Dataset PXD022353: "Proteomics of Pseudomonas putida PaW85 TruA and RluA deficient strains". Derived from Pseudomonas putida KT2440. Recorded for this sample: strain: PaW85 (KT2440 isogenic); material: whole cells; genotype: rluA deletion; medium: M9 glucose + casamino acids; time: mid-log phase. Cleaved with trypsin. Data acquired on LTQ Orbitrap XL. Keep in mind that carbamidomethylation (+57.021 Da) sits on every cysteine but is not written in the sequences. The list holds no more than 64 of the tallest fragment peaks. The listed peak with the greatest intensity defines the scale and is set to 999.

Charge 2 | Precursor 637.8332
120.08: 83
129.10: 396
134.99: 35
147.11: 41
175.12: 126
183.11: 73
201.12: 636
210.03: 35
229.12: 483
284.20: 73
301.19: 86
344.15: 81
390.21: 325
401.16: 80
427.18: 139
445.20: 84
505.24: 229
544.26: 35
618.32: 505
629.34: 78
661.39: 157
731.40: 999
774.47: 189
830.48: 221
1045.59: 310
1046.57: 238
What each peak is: y1 = 175.12, a2 = 201.12, b2 = 229.12, b3 = 344.15, y4 = 390.21, b4-H2O = 427.18, b4 = 445.20, y5 = 505.24, b5 = 544.26, y6 = 618.32, y7 = 731.40, y8 = 830.48
Candidate: LDDTVILDGASR
Certainty: 0.99
Modifications: none
Bond coverage: 8 of 11
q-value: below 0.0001
Source protein: DNA mismatch repair protein MutS (mutS, Q88ME7)
Species: Pseudomonas putida
Precursor neutral mass: 1273.652 Da
Residues whose order the peaks leave open: L1-D2, G9-S11